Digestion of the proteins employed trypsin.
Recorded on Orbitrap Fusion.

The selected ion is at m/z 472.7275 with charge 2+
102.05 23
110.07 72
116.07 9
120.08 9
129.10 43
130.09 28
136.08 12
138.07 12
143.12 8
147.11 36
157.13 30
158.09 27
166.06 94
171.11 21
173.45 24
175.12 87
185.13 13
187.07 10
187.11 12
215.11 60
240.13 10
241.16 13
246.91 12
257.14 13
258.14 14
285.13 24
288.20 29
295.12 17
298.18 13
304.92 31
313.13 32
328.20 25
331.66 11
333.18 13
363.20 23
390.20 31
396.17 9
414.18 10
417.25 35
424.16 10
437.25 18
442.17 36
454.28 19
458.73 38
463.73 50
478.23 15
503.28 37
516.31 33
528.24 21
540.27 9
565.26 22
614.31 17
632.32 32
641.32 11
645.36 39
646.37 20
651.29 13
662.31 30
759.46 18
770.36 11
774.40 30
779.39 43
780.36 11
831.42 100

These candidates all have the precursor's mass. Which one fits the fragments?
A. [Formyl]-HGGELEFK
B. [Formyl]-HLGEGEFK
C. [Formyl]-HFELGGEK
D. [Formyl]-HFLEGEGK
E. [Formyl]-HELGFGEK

Final answer: C, [Formyl]-HFELGGEK. The b and y ions that match come to 5 for A, 4 for B, 9 for C, 7 for D and 5 for E.

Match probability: 0.90
Ion assignments: y1 at 147.11, y3 at 333.18, y4 at 390.20, y5 at 503.28, y6 at 632.32, y7 at 779.39, b1 at 166.06, b2 at 313.13, b3 at 442.17, y1-H2O at 129.10, y1-NH3 at 130.09, y2-H2O at 258.14, y6-H2O at 614.31, b2-H2O at 295.12, b3-H2O at 424.16, b6-H2O at 651.29, a1 at 138.07, a2 at 285.13, a3 at 414.18, parent-H2O++ at 463.73, imm(E) at 102.05, imm(H) at 110.07, imm(F) at 120.08